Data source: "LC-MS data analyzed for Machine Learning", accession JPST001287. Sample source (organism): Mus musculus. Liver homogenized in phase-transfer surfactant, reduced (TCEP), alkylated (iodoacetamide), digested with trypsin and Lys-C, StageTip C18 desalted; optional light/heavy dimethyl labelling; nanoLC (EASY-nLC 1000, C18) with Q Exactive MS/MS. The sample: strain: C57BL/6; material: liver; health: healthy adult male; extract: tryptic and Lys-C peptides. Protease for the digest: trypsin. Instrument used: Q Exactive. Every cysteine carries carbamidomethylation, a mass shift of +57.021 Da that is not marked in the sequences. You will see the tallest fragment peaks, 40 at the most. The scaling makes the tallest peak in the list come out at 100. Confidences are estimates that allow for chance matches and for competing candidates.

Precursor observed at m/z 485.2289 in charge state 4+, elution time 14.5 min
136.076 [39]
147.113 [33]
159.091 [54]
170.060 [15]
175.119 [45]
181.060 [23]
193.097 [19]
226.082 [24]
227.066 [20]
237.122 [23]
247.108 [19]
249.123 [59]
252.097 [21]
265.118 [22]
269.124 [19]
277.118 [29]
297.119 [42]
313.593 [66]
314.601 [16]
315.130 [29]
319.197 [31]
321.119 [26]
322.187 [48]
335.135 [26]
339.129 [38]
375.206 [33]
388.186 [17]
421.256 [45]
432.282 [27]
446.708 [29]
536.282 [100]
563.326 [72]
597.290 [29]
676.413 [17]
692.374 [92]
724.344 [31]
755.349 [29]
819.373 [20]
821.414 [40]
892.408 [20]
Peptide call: ENAMWLSTIHHDQPMK [fairly high, 90%]
Mods: none; Chemical formula: C84H128N24O25S2; Theoretical neutral mass: 1936.8924 Da; Precursor mass error: -3.0 ppm; Bond coverage: 6 of 15; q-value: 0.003; Taxon: Mus musculus; Precursor neutral mass: 1936.886 Da; Order not fixed by the main ion series: E1-A3, M4-L6, S7-I9, H11-Q13, P14-M15
Annotated peaks: 147.11: y1, 375.21: y3, 755.35: y6, 892.41: y7, 446.71: y7(2+), 597.29: y10(2+), 315.13: b3, 226.08: b2-H2O, 227.07: b2-NH3, 297.12: b3-H2O, 159.09: immonium W